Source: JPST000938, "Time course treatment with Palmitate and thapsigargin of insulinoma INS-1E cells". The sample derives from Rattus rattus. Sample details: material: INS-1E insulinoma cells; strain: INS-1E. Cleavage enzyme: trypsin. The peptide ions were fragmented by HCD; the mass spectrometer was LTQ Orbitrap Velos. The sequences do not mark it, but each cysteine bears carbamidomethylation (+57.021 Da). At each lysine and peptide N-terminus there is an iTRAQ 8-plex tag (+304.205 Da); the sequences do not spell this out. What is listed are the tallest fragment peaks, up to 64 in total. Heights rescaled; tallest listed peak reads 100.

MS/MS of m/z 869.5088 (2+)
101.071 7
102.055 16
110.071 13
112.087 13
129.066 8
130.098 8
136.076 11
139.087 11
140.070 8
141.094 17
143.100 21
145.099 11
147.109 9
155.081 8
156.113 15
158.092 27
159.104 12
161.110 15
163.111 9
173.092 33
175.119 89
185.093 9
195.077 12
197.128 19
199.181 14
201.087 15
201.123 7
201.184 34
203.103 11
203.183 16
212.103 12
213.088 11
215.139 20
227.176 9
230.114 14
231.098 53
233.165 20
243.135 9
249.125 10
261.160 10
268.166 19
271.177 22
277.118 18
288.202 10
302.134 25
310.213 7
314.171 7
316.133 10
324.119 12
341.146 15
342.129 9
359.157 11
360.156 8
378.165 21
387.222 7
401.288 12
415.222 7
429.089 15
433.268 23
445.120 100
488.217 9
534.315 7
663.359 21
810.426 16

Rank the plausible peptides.
QTEFIITAEILR
Match probability: 99%

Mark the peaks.
y1 +R at 175.119; y2 +L at 288.202; y3 +I at 401.288; b1 +Q at 433.268; b2 +T at 534.315; b3 +E at 663.359; b4 +F at 810.426; y1-NH3 at 158.092; y2-NH3 at 271.177; internal TAE at 302.134; internal AEI at 314.171; internal TEF-H2O at 360.156; internal TEF at 378.165; internal ITAE at 415.222; immonium Q at 101.071; immonium E at 102.055; immonium R-NH3 at 112.087

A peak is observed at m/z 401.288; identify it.
m/z 401.288 is labelled y3, which refers to the last 3 residues (ILR), charge 1+.

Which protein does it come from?
Tuberin (Tsc2, P49816, Rattus norvegicus), residues 35 to 46.